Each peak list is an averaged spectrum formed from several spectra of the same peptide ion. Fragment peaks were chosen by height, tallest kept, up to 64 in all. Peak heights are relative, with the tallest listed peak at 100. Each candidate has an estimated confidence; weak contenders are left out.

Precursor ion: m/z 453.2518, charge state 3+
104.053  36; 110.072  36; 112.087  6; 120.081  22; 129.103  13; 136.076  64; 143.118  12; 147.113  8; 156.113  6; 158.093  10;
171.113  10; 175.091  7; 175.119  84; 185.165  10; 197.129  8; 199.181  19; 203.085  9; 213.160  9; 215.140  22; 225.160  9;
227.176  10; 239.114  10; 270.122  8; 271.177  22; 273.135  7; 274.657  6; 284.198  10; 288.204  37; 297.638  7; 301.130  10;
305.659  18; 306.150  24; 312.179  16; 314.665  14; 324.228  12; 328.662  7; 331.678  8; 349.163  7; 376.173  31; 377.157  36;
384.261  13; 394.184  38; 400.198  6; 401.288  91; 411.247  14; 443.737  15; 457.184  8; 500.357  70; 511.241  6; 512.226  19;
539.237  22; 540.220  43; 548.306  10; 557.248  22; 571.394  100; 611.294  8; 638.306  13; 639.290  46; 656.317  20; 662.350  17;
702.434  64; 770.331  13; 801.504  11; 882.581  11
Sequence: QQHYVMAVLIR
Est. probability: 0.99
Other possibilities: n/a
Modified residues: none
Formula: C61H100N18O15S
Matched intensity: 78%
Bond coverage: 8 of 10
Annotated peaks: {"imm(M)": 104.053, "imm(H)": 110.072, "imm(R-17)": 112.087, "imm(Y)": 136.076, "internal-AV-28": 143.118, "y1-17": 158.093, "internal-AV": 171.113, "internal-MA-28": 175.091, "y1": 175.119, "internal-VL-28": 185.165, "internal-LI-28": 199.181, "internal-MA": 203.085, "internal-VL": 213.160, "internal-LI": 227.176, "b2-18": 239.114, "b4-18^2+": 270.122, "y2-17": 271.177, "internal-HY-28": 273.135, "internal-AVL": 284.198, "y2": 288.204, "internal-HY": 301.130, "b5^2+": 328.662, "b3-18": 376.173, "b3-17": 377.157, "y3-17": 384.261, "b3": 394.184, "internal-HYV": 400.198, "y3": 401.288, "y4": 500.357, "b4-18": 539.237, "b4-17": 540.220, "b4": 557.248, "y5": 571.394, "b5-18": 638.306, "b5-17": 639.290, "b5": 656.317, "y6": 702.434, "b6-17": 770.331, "y7": 801.504}

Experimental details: Organism(s): Escherichia coli. Fragmentation | HCD.